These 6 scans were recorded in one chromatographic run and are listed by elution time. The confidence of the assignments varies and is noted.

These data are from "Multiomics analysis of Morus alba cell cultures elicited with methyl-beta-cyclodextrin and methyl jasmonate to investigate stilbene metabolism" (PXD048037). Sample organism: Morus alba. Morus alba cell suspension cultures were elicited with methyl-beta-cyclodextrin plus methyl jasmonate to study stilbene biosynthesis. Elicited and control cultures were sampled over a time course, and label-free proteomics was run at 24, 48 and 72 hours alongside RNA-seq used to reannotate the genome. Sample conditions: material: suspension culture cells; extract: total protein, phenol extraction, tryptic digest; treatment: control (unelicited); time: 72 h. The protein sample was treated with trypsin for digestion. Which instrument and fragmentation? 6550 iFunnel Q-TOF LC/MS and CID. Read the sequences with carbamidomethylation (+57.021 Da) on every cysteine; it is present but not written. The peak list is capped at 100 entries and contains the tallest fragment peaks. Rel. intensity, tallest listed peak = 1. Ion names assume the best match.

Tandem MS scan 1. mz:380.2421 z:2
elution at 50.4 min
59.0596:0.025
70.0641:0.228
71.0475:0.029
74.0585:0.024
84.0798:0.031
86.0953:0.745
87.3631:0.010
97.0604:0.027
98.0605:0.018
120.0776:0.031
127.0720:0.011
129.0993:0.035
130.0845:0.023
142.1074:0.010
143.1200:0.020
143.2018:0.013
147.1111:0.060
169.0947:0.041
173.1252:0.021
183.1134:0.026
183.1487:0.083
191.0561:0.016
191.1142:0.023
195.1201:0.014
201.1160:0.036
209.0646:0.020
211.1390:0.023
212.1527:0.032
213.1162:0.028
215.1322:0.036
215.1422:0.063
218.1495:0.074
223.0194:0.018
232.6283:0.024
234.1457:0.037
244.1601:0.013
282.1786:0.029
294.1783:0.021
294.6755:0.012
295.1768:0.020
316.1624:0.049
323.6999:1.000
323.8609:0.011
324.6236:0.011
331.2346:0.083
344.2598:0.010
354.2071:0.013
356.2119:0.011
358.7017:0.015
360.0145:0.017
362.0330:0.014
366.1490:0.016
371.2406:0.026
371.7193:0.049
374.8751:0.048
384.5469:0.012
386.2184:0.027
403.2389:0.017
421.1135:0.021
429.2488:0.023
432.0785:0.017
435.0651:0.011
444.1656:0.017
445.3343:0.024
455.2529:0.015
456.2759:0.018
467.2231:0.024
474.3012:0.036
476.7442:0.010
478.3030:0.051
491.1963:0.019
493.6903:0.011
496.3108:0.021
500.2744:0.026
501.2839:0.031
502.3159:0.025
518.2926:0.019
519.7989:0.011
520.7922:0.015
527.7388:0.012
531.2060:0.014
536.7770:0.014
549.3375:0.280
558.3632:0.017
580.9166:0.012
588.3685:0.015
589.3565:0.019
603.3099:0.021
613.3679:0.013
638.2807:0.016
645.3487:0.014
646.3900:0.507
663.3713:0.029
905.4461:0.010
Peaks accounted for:
147.1111  y1
218.1495  y2
331.2346  y3
478.3030  y4
549.3375  y5
282.1786  b3
429.2488  b4
613.3679  b6
130.0845  y1-NH3
183.1487  a2
371.2406  precursor-H2O++
70.0641  imm P
84.0798  imm K-NH3
86.0953  imm L/I
Best candidate: PLAFLAK
Match probability: 50%
Runners-up: something unlisted, probability 50%
Measured neutral mass: 758.470 Da

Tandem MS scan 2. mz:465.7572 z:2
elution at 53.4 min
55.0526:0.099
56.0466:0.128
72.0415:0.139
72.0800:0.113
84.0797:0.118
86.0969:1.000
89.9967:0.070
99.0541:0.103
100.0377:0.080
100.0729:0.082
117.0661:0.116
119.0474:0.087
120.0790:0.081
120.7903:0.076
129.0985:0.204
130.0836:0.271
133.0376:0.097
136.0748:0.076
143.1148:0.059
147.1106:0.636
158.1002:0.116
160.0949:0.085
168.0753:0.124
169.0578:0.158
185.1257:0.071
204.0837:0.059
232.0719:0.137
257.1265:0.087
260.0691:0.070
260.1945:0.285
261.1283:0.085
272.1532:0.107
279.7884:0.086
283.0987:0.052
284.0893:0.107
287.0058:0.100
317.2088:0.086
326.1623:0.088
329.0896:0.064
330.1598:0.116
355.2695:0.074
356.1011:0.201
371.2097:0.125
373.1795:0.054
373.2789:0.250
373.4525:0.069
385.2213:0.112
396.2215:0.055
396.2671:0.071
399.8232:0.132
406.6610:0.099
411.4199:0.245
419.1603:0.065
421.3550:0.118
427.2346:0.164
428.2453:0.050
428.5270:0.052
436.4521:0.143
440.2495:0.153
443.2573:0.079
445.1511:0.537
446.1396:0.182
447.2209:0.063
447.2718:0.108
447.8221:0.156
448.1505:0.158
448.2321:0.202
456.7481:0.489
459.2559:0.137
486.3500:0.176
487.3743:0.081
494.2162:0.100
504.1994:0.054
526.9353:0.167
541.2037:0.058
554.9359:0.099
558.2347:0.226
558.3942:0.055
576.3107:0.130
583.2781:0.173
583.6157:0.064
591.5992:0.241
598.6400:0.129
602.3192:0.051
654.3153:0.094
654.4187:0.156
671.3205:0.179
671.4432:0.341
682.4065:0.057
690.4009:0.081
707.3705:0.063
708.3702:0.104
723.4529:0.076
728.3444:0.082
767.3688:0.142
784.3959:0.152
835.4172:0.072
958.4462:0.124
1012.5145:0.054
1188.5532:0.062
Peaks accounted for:
147.1106  y1
260.1945  y2
373.2789  y3
671.4432  y6
100.0377  b1
260.0691  b2
445.1511  b4
558.2347  b5
671.3205  b6
784.3959  b7
355.2695  y3-H2O
654.4187  y6-NH3
356.1011  b3-H2O
541.2037  b5-NH3
767.3688  b7-NH3
232.0719  a2
456.7481  precursor-H2O++
84.0797  imm K-NH3
86.0969  imm L/I
Best candidate: [+27.9949]-ACNALLLK
Match probability: 90%
Calculated mass: 929.5004 Da
Measured neutral mass: 929.500 Da

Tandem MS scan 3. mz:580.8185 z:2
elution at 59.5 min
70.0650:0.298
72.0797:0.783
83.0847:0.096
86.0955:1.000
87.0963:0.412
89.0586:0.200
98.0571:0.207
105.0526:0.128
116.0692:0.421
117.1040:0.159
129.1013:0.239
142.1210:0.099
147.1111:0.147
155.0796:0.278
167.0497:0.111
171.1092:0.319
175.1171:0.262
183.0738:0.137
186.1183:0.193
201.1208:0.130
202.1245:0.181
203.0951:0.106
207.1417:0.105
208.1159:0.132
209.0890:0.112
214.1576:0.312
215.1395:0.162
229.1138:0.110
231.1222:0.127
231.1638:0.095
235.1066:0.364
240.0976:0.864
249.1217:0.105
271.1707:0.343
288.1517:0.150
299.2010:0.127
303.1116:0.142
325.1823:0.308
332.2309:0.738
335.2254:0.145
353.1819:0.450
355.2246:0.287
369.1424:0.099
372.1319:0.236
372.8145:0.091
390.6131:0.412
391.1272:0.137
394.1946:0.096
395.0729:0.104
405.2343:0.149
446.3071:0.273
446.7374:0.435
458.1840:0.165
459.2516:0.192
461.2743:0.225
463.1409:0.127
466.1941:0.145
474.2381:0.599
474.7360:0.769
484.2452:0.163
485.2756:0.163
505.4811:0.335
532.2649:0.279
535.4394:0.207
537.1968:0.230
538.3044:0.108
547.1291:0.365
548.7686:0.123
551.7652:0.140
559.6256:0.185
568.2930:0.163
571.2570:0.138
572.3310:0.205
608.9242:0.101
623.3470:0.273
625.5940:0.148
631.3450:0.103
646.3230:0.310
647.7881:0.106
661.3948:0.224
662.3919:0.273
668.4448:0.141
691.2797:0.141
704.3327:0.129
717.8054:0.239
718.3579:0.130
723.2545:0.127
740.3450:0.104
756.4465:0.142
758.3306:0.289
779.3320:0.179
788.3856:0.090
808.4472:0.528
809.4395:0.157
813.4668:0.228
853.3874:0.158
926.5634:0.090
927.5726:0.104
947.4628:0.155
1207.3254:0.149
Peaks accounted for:
147.1111  y1
332.2309  y3
661.3948  y6
808.4472  y7
461.2743  y8++
538.3044  y10++
183.0738  b2
240.0976  b3
353.1819  b4
129.1013  y1-H2O
155.0796  a2
70.0650  imm P
86.0955  imm L/I
Best candidate: [+27.9949]-GPGLFSEIGKK
Match probability: 85%
Runners-up: something unlisted, probability 15%
Calculated mass: 1159.6237 Da
Measured neutral mass: 1159.622 Da

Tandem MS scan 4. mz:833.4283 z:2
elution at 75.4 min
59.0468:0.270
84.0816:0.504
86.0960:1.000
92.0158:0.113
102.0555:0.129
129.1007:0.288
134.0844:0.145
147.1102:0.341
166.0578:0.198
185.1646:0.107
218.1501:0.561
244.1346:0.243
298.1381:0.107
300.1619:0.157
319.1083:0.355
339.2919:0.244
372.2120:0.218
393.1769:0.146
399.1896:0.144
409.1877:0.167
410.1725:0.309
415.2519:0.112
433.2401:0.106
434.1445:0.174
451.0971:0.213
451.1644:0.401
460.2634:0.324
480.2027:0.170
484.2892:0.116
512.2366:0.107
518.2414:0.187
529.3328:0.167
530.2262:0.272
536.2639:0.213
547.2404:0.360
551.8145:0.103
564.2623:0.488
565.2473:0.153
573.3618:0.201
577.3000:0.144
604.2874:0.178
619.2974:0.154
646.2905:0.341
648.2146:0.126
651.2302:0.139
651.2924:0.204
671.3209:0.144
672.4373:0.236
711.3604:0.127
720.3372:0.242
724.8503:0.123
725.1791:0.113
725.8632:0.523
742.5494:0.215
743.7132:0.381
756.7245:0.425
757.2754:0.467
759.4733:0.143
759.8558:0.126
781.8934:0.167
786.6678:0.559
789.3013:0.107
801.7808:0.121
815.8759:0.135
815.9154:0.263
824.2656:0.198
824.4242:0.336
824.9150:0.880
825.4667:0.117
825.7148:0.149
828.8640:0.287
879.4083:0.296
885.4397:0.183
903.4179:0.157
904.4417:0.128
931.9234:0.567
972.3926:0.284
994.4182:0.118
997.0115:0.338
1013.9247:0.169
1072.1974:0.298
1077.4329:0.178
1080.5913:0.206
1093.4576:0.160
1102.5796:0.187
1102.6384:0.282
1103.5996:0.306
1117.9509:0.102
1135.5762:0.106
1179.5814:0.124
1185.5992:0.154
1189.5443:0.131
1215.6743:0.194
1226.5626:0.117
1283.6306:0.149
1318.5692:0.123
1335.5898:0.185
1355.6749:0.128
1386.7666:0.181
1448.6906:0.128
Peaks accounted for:
147.1102  y1
218.1501  y2
573.3618  y5
672.4373  y6
1102.5796  y10
1215.6743  y11
1386.7666  y13
451.1644  b4
564.2623  b5
651.2924  b6
879.4083  b8
994.4182  b9
547.2404  b10++
1448.6906  b13
724.8503  b13++
129.1007  y1-H2O
885.4397  y8-NH3
434.1445  b4-NH3
1189.5443  b11-NH3
1318.5692  b12-NH3
824.4242  precursor-H2O++
824.9150  precursor-NH3++
84.0816  imm K-NH3
86.0960  imm L/I
102.0555  imm E
Best candidate: [+27.9949]-HNGNISLDDVIEIAK
Match probability: 90%
Calculated mass: 1664.8370 Da
Measured neutral mass: 1664.842 Da

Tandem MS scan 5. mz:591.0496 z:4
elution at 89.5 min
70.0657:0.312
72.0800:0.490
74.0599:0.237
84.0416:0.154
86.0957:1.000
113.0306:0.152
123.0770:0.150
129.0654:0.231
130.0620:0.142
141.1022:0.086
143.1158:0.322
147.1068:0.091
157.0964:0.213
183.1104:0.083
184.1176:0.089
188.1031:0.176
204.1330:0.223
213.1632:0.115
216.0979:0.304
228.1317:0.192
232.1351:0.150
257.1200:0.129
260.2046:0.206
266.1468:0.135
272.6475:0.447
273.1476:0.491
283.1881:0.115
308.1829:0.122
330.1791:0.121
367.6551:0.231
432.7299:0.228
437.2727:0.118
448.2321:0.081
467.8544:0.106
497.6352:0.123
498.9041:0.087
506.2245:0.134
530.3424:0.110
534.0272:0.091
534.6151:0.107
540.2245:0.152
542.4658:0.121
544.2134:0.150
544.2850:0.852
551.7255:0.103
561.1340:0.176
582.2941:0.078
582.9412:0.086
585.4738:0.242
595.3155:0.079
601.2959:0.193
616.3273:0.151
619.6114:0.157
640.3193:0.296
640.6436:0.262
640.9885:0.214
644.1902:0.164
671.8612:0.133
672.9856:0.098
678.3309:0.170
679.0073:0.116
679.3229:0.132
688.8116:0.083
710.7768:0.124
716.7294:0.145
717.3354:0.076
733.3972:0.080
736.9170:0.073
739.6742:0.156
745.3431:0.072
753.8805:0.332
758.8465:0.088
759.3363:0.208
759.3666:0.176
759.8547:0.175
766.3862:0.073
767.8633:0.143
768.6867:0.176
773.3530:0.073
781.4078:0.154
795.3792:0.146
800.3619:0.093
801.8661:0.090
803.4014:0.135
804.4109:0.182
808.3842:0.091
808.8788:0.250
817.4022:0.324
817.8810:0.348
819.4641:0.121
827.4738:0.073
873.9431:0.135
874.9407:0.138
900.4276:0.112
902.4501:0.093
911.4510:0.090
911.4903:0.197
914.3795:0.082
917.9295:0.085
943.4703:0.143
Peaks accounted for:
544.2850  y5
272.6475  y5++
827.4738  y8
753.8805  y15++
803.4014  y16++
911.4510  y18++
216.0979  b2
911.4903  y9-NH3
902.4501  y18-H2O++
74.0599  a1
188.1031  a2
70.0657  imm P
72.0800  imm V
86.0957  imm L/I
Best candidate: TNLNPSEVGDIVVGTVLAPGSQR plus a calcium ion in place of two protons (+37.947 Da), site not determined
Match probability: 35%
Runners-up: something unlisted, probability 65%
Measured neutral mass: 2360.169 Da

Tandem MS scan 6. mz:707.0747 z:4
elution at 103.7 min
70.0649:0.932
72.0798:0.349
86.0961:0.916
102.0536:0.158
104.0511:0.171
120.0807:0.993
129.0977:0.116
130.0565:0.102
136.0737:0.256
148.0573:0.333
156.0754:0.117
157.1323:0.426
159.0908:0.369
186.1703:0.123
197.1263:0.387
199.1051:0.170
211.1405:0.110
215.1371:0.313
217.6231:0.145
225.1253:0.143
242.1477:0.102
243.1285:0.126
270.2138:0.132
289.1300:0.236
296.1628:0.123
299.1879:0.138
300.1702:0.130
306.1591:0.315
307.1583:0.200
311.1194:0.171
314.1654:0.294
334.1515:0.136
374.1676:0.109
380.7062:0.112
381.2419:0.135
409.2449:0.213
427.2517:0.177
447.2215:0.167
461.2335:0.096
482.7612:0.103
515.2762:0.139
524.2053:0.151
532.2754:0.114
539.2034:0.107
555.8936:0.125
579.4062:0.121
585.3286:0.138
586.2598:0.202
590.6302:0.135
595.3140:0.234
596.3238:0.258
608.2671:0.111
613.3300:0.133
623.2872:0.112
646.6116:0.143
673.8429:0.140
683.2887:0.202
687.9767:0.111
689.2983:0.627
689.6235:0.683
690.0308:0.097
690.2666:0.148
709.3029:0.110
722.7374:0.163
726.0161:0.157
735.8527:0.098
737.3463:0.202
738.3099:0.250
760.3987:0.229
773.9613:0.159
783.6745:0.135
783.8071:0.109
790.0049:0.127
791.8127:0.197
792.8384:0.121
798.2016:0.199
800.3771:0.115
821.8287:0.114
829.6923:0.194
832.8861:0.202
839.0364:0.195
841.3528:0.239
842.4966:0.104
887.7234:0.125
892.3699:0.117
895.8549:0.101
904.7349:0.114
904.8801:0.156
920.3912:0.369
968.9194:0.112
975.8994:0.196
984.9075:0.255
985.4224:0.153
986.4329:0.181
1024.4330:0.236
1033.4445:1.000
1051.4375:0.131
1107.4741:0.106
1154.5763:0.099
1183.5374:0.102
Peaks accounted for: nothing assigned
Best candidate: not identified
Measured neutral mass: 2824.270 Da